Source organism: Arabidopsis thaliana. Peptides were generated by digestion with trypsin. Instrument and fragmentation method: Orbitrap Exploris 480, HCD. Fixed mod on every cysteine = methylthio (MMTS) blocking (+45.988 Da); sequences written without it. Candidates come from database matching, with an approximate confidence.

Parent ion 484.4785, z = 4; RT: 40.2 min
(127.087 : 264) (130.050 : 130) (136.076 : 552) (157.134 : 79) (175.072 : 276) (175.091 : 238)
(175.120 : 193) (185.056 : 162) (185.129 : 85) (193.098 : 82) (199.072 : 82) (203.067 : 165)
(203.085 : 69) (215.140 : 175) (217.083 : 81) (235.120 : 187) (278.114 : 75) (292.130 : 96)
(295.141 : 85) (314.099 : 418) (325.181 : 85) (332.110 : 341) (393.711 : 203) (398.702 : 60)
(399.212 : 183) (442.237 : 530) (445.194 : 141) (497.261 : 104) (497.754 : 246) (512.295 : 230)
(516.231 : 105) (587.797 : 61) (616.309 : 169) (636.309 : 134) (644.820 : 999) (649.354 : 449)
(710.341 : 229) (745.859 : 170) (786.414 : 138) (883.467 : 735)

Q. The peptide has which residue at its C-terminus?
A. Residue: arginine (R).

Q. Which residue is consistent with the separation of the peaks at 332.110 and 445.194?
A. Measured gap 113.084 versus residue mass 113.084: a match to leucine or isoleucine (L/I).

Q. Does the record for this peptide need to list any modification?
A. Modifications to report: none.

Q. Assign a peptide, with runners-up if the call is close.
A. DSEIAMGGYQPHHLSHR
Confidence in the match: very high

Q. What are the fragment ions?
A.
- 136.076: immonium Y
- 157.134: IA-CO internal
- 175.072: a2
- 175.091: AM-CO internal
- 175.120: y1
- 185.056: b2-H2O
- 185.129: IA internal
- 199.072: SE-H2O internal
- 203.067: b2
- 203.085: AM internal
- 217.083: SE internal
- 235.120: PH internal
- 278.114: GGY internal
- 292.130: YQ internal
- 314.099: b3-H2O
- 325.181: y5++
- 332.110: b3
- 393.711: y6++
- 399.212: y3
- 442.237: y7++
- 445.194: b4
- 497.261: y8-H2O++
- 497.754: y8-NH3++
- 512.295: y4
- 516.231: b5
- 587.797: y9++
- 616.309: y10++
- 636.309: y11-NH3++
- 644.820: y11++
- 649.354: y5
- 710.341: y12++
- 745.859: y13++
- 786.414: y6
- 883.467: y7

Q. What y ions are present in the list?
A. y1, y3, y4, y5, y6, y7, y9, y10, y11, y12 and y13.

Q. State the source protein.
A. Phospholipase D alpha 1 (PLDALPHA1, Q38882), residues 689 to 705; the same sequence is also encoded elsewhere (other genes: 2).

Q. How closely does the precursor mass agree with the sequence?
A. The theoretical m/z is 484.4786, which gives an error of -0.2 ppm.